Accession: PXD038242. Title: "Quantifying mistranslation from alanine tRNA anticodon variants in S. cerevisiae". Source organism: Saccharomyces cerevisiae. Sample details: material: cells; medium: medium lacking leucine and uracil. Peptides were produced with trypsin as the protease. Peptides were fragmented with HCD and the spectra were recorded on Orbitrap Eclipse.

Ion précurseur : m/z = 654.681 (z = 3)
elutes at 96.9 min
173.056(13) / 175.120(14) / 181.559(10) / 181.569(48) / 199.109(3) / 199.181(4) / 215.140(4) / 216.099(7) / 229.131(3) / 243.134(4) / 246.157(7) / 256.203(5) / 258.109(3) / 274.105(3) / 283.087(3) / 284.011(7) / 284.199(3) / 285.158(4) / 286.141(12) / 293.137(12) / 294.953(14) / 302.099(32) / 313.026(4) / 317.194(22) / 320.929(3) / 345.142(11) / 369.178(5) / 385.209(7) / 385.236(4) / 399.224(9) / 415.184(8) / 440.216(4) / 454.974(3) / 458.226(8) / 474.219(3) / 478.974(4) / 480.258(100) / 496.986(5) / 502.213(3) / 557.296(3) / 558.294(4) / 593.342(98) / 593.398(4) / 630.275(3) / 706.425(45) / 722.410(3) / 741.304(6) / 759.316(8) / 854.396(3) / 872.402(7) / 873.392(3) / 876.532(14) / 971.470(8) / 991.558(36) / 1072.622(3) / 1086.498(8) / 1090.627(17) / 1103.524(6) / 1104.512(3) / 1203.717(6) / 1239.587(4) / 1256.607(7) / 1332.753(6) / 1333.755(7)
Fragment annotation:
- 175.120: y1 +R
- 246.157: y2 +A
- 317.194: y3 +A
- 480.258: y4 +Y
- 593.342: y5 +I
- 706.425: y6 +L
- 876.532: y7 +K(+42.01)
- 991.558: y8 +D
- 1090.627: y9 +V
- 1203.717: y10 +L
- 1332.753: y11 +E
- 173.056: b2 +GD
- 302.099: b3 +E
- 415.184: b4 +L
- 502.213: b5 +S
- 630.275: b6 +Q
- 759.316: b7 +E
- 872.402: b8 +L
- 971.470: b9 +V
- 1086.498: b10 +D
- 1256.607: b11 +K(+42.01)
- 229.131: y2-NH3
- 1072.622: y9-H2O
- 741.304: b7-H2O
- 854.396: b8-H2O
- 1239.587: b11-NH3
- 274.105: a3
- 474.219: a5
- 215.140: int. EL-CO
- 216.099: int. SQ
- 243.134: int. EL
- 256.203: int. K(+42.01)L-CO
- 258.109: int. QE
- 284.199: int. K(+42.01)L
- 286.141: int. DK(+42.01)
- 345.142: int. SQE
- 385.209: int. VDK(+42.01)
- 399.224: int. DK(+42.01)L
- 458.226: int. ELSQ
- 1333.755: y11 iso1
Sequence: GDELSQELVDK(+42.01)LIYAAR
ID confidence: very strong
Mods: acetylation on K11; Calculated monoisotopic mass: 1961.0106 Da; Matched intensity: 78%; Bond coverage: 15 of 16; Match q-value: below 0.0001; Species: Saccharomyces cerevisiae; Residues the ladder does not order: G1-D2